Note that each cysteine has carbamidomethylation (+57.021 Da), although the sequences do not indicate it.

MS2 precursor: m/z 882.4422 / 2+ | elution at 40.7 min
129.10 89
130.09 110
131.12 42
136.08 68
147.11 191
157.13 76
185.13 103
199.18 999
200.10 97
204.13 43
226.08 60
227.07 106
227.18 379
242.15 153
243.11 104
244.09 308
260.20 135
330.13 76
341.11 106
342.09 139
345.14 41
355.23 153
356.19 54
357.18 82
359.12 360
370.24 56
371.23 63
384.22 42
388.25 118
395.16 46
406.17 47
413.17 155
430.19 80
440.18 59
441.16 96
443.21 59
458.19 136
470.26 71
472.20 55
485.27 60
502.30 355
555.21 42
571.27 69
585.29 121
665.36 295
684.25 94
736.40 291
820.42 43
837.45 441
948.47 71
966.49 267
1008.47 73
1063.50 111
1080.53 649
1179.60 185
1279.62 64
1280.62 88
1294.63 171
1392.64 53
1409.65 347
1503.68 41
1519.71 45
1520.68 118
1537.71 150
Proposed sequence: LIQDDVNETAYNQIK
Posterior probability: 99%
PTMs: none; Monoisotopic mass: 1762.8737 Da; Share of listed intensity explained: 80%; Bond coverage: 13 of 14; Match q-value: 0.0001; Source protein: Ethanolamine ammonia-lyase large subunit (eutB, P0AEJ7); Protein positions: 75-89; Species: Escherichia coli; Measured neutral mass: 1762.870 Da; Order not shown by the fragments: none
Explained peaks:
y1-H2O: 129.10
y1-NH3: 130.09
imm. Y: 136.08
y1: 147.11
a2: 199.18
b2: 227.18
int(IQ): 242.15
int(NQ): 243.11
int(QD): 244.09
y2: 260.20
int(DDV): 330.13
int(NET): 345.14
b3: 355.23
int(NQI): 356.19
int(IQD): 357.18
int(QDD): 359.12
y3-H2O: 370.24
y3-NH3: 371.23
y3: 388.25
int(YNQ): 406.17
int(QDDV): 458.19
b4: 470.26
int(IQDD): 472.20
y4-NH3: 485.27
y4: 502.30
b5: 585.29
y5: 665.36
y6: 736.40
y7-NH3: 820.42
y7: 837.45
y8: 966.49
y9-NH3: 1063.50
y9: 1080.53
y10: 1179.60
y11: 1294.63
y12: 1409.65
y13-H2O: 1519.71
y13-NH3: 1520.68
y13: 1537.71

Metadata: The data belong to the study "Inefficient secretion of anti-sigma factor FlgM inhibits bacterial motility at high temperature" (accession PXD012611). This one is from Escherichia coli. Sample details: run type: fraction series; material: cells; pool: peptides of all growth temperatures (37°C and 42°C); extract: high pH reversed-phase peptide fraction. The peptides result from digestion with trypsin. Instrument of acquisition: Q Exactive.